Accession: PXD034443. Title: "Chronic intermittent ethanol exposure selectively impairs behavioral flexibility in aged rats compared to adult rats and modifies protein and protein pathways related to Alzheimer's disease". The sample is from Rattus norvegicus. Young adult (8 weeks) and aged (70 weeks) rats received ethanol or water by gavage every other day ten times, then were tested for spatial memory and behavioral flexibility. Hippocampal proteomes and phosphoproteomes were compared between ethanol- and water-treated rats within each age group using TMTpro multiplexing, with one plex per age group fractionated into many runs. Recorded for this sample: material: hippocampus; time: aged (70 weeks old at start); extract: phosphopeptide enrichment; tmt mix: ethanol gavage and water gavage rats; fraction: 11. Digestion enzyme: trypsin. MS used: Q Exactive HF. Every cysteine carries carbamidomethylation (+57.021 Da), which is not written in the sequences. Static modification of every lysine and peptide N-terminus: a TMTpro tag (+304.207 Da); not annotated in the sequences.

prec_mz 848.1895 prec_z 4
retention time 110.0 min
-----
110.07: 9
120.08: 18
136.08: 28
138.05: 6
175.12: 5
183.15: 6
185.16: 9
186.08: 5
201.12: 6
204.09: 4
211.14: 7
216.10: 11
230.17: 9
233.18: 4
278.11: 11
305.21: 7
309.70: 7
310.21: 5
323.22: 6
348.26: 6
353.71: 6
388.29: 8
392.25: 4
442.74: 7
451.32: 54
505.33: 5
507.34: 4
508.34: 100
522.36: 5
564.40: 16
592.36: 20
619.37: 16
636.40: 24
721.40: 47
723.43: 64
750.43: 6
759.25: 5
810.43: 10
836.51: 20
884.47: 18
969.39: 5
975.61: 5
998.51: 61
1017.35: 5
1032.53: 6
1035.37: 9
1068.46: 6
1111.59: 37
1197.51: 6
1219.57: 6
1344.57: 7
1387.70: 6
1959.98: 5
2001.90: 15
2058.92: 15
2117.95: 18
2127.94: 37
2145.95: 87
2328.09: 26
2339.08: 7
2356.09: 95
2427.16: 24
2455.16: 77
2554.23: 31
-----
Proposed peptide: STVEYNIFEGMECHGSPLVVISQGK
Posterior probability: 0.99
Alternative assignments: none found
Mods: only the fixed ones
Molecular formula: C137[13C]14H239N33[15N]4O46S2
Monoisotopic mass: 3388.7292 Da
Intensity explained: 85%
Backbone bonds with an ion: 17 of 24
Protein: Dihydropyrimidinase-related protein 1 (Crmp1, Q62950)
Position in protein: 427-451
Organism: Rattus norvegicus
Precursor neutral mass: 3388.729 Da
Annotated peaks: 110.07 immonium H; 120.08 immonium F; 136.08 immonium Y; 183.15 int. PL-CO; 201.12 int. TV; 211.14 int. PL; 216.10 int. SQ; 278.11 int. YN; 305.21 intact tag; 310.21 int. PLV; 353.71 y4-NH3^2+; 392.25 b1; 451.32 y1; 508.34 y2; 592.36 b3; 619.37 y3-NH3; 636.40 y3; 721.40 b4; 723.43 y4; 836.51 y5; 884.47 b5; 998.51 b6; 1111.59 b7; 1219.57 b19-NH3^2+; 1387.70 b9; 2001.90 b14; 2058.92 b15; 2117.95 a16; 2127.94 b16-H2O; 2145.95 b16; 2328.09 a18; 2339.08 b18-NH3; 2356.09 b18; 2427.16 a19; 2455.16 b19; 2554.23 b20